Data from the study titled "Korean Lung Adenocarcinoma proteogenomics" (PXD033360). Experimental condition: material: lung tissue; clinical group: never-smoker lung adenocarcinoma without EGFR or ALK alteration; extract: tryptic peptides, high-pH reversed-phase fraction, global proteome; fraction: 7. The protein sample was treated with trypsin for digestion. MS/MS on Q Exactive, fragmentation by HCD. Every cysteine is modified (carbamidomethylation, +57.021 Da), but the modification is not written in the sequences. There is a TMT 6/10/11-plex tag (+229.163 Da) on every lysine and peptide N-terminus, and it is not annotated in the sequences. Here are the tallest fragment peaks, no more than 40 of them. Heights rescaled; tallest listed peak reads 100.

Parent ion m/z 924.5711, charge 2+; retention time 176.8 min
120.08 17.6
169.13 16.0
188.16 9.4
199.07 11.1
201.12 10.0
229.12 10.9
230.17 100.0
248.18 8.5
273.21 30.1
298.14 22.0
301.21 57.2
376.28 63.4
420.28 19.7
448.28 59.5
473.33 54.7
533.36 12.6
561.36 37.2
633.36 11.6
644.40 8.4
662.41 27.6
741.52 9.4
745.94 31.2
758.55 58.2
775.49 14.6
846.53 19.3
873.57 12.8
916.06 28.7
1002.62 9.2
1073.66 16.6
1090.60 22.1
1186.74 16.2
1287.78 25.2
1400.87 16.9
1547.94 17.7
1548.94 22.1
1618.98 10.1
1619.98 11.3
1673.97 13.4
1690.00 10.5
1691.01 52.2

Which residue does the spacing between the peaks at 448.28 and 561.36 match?
The gap is 113.08, which matches leucine or isoleucine (L/I), residue mass 113.08.

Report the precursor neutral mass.
1847.128 Da, which is the difference m/z − 1.00728 multiplied by 2.

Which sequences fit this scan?
AFLTLAEDILRK (0.99)

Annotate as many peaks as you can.
120.08: immonium F; 201.12: int DI-CO; 229.12: int DI; 230.17: cleaved tag; 273.21: a1; 301.21: b1; 376.28: y1; 420.28: a2; 448.28: b2; 533.36: a3; 561.36: b3; 644.40: y9(2+); 662.41: b4; 741.52: y4-NH3; 758.55: y4; 775.49: b5; 846.53: b6; 873.57: y5; 916.06: precursor-NH3(2+); 1002.62: y6; 1073.66: y7; 1090.60: b8; 1186.74: y8; 1287.78: y9; 1400.87: y10; 1547.94: y11; 1548.94: y11+i